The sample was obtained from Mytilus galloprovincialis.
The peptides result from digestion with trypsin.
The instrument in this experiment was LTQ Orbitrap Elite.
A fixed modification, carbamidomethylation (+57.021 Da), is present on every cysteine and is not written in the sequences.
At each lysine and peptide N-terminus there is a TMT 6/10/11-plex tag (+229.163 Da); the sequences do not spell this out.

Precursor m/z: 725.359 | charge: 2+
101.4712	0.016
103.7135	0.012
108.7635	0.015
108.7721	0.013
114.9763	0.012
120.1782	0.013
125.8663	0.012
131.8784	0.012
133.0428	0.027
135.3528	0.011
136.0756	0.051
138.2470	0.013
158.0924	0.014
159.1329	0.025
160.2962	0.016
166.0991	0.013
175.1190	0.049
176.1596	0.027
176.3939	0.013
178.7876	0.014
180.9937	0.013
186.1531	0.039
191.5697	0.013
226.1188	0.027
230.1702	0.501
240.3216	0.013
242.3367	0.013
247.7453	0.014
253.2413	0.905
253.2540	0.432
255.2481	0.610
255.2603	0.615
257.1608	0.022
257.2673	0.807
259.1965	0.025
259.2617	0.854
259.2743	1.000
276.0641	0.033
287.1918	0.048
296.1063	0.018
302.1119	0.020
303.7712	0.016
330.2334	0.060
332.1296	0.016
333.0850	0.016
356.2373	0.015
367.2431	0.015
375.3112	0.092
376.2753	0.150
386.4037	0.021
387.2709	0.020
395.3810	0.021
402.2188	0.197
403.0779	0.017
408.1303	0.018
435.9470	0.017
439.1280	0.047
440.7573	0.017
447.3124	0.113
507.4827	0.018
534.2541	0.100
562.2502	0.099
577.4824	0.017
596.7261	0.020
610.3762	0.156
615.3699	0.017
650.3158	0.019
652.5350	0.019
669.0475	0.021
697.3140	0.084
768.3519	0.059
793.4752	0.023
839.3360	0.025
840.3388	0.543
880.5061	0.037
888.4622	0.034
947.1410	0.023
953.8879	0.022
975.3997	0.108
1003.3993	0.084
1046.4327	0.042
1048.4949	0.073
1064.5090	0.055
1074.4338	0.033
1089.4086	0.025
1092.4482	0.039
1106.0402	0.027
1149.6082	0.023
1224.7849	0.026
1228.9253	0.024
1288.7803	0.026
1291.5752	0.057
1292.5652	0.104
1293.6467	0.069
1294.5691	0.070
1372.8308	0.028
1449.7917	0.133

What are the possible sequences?
GDCYDYAK (very high)

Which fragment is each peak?
immonium C(cam) at 133.0428, immonium Y at 136.0756, cleaved tag at 230.1702, a1 at 259.1965, b1 at 287.1918, y1 at 376.2753, b2 at 402.2188, y2 at 447.3124, a3 at 534.2541, b3 at 562.2502, y3 at 610.3762, b5 at 840.3388, y5 at 888.4622, b6 at 1003.3993, y6 at 1048.4949, b7 at 1074.4338